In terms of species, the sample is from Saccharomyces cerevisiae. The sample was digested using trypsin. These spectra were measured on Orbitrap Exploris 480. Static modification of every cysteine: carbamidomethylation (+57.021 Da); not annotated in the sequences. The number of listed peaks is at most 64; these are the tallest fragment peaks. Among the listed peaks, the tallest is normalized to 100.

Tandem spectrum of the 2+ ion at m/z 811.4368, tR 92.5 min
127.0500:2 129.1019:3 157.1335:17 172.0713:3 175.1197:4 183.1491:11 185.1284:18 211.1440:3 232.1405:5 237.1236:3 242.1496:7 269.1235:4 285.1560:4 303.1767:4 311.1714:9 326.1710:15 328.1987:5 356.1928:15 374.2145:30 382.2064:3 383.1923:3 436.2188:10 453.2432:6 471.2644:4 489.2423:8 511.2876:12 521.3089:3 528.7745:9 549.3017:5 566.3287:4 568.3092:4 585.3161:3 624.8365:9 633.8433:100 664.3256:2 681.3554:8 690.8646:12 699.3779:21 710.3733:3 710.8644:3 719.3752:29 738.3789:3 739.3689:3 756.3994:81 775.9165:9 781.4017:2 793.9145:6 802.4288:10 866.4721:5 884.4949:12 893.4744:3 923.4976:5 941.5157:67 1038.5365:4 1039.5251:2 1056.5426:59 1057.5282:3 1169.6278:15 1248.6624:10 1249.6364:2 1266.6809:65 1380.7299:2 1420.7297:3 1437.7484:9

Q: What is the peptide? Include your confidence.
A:
1. ALGNPIDGKGPIDAAGR - 0.99

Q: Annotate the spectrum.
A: a2 157.1335; int(GN) 172.0713; y1 175.1197; int(PI-CO) 183.1491; b2 185.1284; int(PI) 211.1440; y2 232.1405; b3 242.1496; int(GNP) 269.1235; int(LGN) 285.1560; y3 303.1767; int(PID) 326.1710; a4 328.1987; b4 356.1928; y4 374.2145; int(LGNP) 382.2064; int(PIDG) 383.1923; b5-NH3 436.2188; b5 453.2432; y10++ 471.2644; y5 489.2423; int(PIDGK) 511.2876; y11++ 528.7745; b6-NH3 549.3017; b6 566.3287; int(PIDGKG) 568.3092; y12++ 585.3161; b13++ 624.8365; y13++ 633.8433; b7-NH3 664.3256; b7 681.3554; y14++ 690.8646; y7 699.3779; y15-H2O++ 710.3733; y15-NH3++ 710.8644; y15++ 719.3752; b8 738.3789; y8-NH3 739.3689; y8 756.3994; y16++ 775.9165; parent-H2O++ 802.4288; b9 866.4721; y9 884.4949; b10 923.4976; y10 941.5157; y11-H2O 1038.5365; y11-NH3 1039.5251; y11 1056.5426; y12 1169.6278; b13 1248.6624; y13 1266.6809; y14 1380.7299; y15-NH3 1420.7297; y15 1437.7484

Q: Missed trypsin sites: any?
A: The chain stayed uncut after K9, which makes 1.

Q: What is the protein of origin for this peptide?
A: ATP synthase subunit alpha, mitochondrial (ATP1, P07251), residues 147 to 163.

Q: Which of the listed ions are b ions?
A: b2, b3, b4, b5, b6, b7, b8, b9, b10 and b13.